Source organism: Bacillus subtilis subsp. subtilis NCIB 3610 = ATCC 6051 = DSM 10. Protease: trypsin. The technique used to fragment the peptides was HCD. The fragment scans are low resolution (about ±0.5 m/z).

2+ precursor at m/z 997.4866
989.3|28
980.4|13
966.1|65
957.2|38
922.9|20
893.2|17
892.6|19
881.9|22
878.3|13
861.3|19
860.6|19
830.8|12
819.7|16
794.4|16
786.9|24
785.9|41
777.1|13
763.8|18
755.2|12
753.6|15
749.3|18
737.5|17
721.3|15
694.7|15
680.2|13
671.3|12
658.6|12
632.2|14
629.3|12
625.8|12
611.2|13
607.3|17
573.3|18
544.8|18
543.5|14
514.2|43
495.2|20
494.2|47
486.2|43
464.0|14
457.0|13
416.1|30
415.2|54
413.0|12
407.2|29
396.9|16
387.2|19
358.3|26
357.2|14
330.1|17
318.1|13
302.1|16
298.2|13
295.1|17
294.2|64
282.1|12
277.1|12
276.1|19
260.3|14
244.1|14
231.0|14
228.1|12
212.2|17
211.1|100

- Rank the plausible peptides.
  #1 PLFGVNGSGM(ox)HC(cam)NLSLFK - 99%

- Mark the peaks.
  211.1 b2, 294.2 y2, 415.2 b4, 494.2 y4, 514.2 b5, 486.2 a5, 407.2 y3, 358.3 b3, 495.2 y4 13C, 892.6 y16^2, 387.2 a4, 276.1 y2-18, 330.1 a3, 607.3 y5, 721.3 y6, 611.2 b6-17

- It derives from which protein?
  Glutamine synthetase (glnA, P12425), residues 235 to 252.